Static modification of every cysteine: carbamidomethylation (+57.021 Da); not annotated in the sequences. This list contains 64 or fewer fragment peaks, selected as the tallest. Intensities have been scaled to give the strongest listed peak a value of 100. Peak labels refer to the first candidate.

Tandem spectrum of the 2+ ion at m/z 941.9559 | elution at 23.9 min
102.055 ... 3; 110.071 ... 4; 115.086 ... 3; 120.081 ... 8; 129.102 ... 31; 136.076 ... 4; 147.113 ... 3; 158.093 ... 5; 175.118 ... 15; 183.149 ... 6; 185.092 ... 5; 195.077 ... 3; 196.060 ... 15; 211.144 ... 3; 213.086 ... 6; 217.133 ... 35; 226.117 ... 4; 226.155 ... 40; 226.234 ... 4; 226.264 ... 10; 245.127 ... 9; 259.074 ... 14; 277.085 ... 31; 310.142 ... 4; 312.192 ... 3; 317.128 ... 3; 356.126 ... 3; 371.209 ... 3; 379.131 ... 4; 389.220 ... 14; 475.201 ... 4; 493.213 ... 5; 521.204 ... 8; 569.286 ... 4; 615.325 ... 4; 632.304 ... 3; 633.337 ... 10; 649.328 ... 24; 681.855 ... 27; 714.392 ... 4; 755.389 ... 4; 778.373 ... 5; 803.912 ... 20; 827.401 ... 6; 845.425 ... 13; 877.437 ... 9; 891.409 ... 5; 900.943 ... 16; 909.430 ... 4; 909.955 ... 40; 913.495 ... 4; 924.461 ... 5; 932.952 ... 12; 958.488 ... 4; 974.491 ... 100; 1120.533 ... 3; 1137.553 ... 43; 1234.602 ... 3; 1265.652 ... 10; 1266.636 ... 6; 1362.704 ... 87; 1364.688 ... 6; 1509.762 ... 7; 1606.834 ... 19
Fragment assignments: 102.055 is a1 | 120.081 is imm. F | 136.076 is imm. Y | 158.093 is y1-NH3 | 175.118 is y1 | 213.086 is b2-CH4SO | 217.133 is int. PF-CO | 226.155 is int. PK | 245.127 is int. PF | 259.074 is b2-H2O | 277.085 is b2 | 310.142 is b3-CH4SO | 356.126 is b3-H2O | 389.220 is int. PKY | 493.213 is a4 | 521.204 is b4 | 569.286 is y9^2 | 632.304 is y5-NH3 | 633.337 is y10^2 | 649.328 is y5 | 681.855 is y11^2 | 755.389 is y12^2 | 778.373 is y6 | 803.912 is y13^2 | 877.437 is y7 | 891.409 is b7-H2O | 909.955 is p-CH4SO^2 | 932.952 is p-H2O^2 | 974.491 is y8 | 1120.533 is y9-NH3 | 1137.553 is y9 | 1265.652 is y10 | 1362.704 is y11 | 1509.762 is y12 | 1606.834 is y13
Assignment: EM(ox)PFPKYPVEPFTER
Match confidence: 99%
Not ruled out: none
Modifications: oxidation on M2 | Chemical formula: C88H127N19O25S | Mass error: +0.1 ppm | Explained intensity: 78% | Bond coverage: 10 of 14 | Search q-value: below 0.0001 | Residues the ladder does not order: E1-M2, P11-E14

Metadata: Digestion: trypsin. MS used: Orbitrap Exploris 480.